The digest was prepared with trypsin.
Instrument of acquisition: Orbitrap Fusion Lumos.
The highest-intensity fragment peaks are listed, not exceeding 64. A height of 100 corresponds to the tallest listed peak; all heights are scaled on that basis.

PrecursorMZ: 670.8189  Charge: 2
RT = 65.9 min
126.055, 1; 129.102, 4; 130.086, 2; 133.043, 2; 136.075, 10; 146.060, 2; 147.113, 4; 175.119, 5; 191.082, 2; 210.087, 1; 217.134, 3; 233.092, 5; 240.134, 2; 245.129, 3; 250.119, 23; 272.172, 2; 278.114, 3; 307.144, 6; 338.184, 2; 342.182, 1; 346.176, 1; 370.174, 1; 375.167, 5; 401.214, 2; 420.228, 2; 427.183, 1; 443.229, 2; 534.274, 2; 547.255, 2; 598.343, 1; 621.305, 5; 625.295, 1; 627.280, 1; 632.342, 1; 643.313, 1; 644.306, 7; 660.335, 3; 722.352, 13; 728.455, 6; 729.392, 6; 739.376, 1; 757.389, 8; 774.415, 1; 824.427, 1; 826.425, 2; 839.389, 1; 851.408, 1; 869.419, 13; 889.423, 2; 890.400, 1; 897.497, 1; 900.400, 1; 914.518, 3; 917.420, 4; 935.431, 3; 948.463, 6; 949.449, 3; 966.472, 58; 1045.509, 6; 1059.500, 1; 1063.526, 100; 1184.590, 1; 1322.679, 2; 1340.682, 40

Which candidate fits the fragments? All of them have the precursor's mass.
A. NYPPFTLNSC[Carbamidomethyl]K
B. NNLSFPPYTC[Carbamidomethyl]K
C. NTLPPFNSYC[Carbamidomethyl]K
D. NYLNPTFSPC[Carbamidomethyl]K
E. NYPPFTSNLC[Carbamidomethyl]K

E, peptide NYPPFTSNLC[Carbamidomethyl]K. Tally of matched b and y ions: 9 for A, 3 for B, 2 for C, 5 for D and 11 for E.

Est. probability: 99%
Annotated peaks:
- 1063.526: y9
- 966.472: y8
- 250.119: a2
- 722.352: y6
- 869.419: y7
- 136.075: immonium Y
- 644.306: internal PPFTSN
- 307.144: y2
- 1045.509: y9-H2O
- 948.463: y8-H2O
- 621.305: y5
- 375.167: b3
- 129.102: y1-H2O
- 147.113: y1
- 949.449: y8-NH3
- 660.335: internal PFTSNL
- 217.134: internal PF-CO
- 245.129: internal PF
- 278.114: b2
- 133.043: immonium C(cam)
- 534.274: y4
- 443.229: internal PPFT
- 547.255: internal PFTSN
- 420.228: y3
- 130.086: y1-NH3
- 342.182: internal PPF
- 346.176: internal PFT
- 851.408: y7-H2O